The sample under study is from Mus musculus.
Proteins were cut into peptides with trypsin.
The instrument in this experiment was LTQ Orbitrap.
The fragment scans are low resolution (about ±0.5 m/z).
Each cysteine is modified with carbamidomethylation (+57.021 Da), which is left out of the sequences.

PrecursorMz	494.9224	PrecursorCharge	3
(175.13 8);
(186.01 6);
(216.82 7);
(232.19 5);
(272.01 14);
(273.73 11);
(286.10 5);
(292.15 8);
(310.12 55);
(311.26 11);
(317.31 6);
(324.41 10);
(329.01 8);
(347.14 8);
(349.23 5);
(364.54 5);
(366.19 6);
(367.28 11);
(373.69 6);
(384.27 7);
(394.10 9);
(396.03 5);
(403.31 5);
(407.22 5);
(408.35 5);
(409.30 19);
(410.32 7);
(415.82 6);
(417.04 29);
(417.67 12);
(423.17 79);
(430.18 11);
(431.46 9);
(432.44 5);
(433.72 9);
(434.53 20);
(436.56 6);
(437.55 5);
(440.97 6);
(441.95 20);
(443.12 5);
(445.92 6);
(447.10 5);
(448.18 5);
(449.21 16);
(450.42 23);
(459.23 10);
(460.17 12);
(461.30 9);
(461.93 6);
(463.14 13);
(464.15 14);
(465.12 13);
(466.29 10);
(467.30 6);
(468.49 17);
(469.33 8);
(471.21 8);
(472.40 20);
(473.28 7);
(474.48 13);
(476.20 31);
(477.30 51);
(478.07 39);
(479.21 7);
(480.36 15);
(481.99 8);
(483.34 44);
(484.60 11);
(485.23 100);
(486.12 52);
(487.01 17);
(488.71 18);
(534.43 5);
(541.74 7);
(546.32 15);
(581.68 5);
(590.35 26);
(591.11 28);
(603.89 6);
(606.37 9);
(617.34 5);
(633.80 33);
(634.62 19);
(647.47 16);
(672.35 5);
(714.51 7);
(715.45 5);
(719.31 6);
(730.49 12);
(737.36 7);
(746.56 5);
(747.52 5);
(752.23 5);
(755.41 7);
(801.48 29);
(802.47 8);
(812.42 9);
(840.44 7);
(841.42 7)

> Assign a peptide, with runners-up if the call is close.
TDSPKAHVTHHPR
Assignment confidence: confident
Other contenders: -

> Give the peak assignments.
y1+ at 175.13; y2+ at 272.01; y5++ at 324.41; y3+ at 409.30; y3+ 13C at 410.32; y11+++ at 423.17; y4+ at 546.32; y10++ at 590.35; b11++ at 606.37; y11++ at 633.80; y5+ at 647.47; b7+ at 737.36

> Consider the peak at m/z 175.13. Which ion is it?
That's y1+ at m/z 175.13, in other words the last residue (R), charge 1+.